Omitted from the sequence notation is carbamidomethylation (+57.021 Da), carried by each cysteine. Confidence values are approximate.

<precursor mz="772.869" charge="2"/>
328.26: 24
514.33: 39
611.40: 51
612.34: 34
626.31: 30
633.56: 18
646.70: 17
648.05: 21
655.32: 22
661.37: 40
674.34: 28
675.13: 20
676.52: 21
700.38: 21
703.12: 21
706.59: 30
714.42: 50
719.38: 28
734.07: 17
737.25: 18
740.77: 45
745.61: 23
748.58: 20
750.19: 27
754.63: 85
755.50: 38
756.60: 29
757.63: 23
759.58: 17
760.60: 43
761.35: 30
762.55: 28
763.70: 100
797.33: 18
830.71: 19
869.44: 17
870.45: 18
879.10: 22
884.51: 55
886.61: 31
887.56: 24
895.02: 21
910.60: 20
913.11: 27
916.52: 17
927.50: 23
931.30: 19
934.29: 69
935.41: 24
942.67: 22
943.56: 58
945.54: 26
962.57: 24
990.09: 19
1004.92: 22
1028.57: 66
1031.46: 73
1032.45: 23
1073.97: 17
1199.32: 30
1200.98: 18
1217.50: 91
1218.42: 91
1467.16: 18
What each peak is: 328.26 -> y3 +PLV | 611.40 -> y5 +PW | 797.33 -> y7 +GE | 884.51 -> y8 +S | 661.37 -> b6 | 934.29 -> b9 +SGE | 1217.50 -> b11 +PW | 514.33 -> y4 or b5 | 1031.46 -> y9 or b10 | 763.70 -> p-18^2 | 935.41 -> b9 isotope
First choice: DVEAVM[Oxidation]SGEPWPLV
Estimated confidence: 99%
Other candidates: none
Modified residues: oxidation on M6 | Cleavages seen: 4 of 13 | Protein match: Xaa-Pro dipeptidase (KP509_33G031100, A0A8T2QQ57) | Taxon: Ceratopteris richardii | Observed mass: 1543.723 Da | Residues whose order the peaks leave open: D1-M6, G8-E9, P10-W11, P12-V14

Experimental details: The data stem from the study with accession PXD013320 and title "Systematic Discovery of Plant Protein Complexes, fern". The material is from Ceratopteris richardii. Conditions of this sample: run type: fraction series; material: frond extract; extract: native extract, size exclusion chromatography. Proteolytic enzyme: trypsin. Measurements were performed with Orbitrap Fusion as the instrument. The fragment scans are low resolution (about ±0.5 m/z).